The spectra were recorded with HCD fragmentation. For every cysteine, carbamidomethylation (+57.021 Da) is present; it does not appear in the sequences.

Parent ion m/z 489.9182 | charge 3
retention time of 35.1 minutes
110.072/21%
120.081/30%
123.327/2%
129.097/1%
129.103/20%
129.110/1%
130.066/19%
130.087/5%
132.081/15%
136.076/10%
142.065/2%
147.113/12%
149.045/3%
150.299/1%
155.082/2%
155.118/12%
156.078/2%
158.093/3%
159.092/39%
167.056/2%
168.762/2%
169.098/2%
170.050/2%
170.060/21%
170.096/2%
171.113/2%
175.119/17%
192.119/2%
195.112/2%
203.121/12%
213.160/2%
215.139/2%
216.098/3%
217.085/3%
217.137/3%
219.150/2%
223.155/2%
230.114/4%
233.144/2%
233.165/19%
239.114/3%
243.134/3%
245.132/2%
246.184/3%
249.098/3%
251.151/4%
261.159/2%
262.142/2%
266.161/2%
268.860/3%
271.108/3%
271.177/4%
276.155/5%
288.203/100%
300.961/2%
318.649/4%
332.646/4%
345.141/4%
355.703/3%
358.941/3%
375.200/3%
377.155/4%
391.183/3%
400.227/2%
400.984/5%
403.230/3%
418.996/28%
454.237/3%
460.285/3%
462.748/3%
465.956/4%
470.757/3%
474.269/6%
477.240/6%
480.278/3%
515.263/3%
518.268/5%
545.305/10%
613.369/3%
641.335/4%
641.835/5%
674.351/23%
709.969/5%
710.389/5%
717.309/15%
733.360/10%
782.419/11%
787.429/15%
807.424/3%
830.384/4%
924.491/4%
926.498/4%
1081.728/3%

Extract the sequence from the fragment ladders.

Precursor m/z = 489.9182, charge = 3+, neutral mass = 1466.733 Da.

Start at 19.018 (water plus a proton) and follow the y series from the C-terminus:
y1 175.119: +156.101 = R
y2 288.203: +113.084 = L/I
y3 403.230: +115.027 = D
y4 474.269: +71.039 = A
y5 545.305: +71.036 = A
y6 674.351: +129.046 = E
y7 787.429: +113.078 = L/I
y8 924.491: +137.062 = H
What remains between the final y ion and the whole peptide (MH+)? 543.25 = an unread stretch

Combined: {543.25}HLEAADLR. These steps give only the mass of each gap. I and L are not distinguished.

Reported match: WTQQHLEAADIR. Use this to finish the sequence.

WTQQ weighs 543.244, for the gap of 543.25.
Peptide mass: 1466.727 Da (calculated).

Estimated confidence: 0.99
Peaks accounted for: 110.072 is imm(H), 158.093 is y(1)-NH3+, 159.092 is imm(W), 175.119 is y(1)+, 271.177 is y(2)-NH3+, 288.203 is y(2)+, 332.646 is b(5)-NH3++, 403.230 is y(3)+, 454.237 is y(8)-NH3++, 462.748 is y(8)++, 474.269 is y(4)+, 518.268 is y(9)-NH3++, 545.305 is y(5)+, 641.335 is y(11)++, 641.835 is y(11)++ 13C, 674.351 is y(6)+, 787.429 is y(7)+, 924.491 is y(8)+